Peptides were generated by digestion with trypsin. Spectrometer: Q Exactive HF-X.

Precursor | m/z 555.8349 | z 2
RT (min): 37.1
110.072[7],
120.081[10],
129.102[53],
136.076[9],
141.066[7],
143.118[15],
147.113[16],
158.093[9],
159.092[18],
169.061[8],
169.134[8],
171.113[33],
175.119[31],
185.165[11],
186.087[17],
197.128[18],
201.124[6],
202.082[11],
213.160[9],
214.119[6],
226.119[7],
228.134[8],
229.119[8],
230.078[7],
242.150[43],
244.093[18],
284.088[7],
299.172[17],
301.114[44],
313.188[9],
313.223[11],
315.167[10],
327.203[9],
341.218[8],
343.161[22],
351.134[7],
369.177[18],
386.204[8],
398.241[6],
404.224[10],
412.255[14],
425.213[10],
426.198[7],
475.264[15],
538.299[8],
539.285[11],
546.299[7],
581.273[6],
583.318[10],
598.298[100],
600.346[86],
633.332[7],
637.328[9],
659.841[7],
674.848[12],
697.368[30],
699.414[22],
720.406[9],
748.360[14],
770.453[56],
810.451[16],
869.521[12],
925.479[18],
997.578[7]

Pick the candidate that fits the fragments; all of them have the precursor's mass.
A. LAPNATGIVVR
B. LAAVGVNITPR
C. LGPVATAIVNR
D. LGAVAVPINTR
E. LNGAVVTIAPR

Result: D, LGAVAVPINTR. Matched b and y ions: 2 for A, 5 for B, 3 for C, 10 for D and 3 for E.

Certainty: confident, 99%
Assignments: {"143.118": "a2", "158.093": "y1-17", "171.113": "b2", "175.119": "y1", "228.134": "int GAV", "242.150": "b3", "299.172": "int GAVA", "313.223": "a4", "341.218": "b4", "412.255": "b5", "583.318": "y5-17", "600.346": "y5", "699.414": "y6", "770.453": "y7", "869.521": "y8", "997.578": "y10"}
Probable second peptide in the scan: GILLHADPVDSAAATGR (3+), giving y4 404.224, y5 475.264, y6 546.299, y7 633.332, b7 720.406, y8 748.360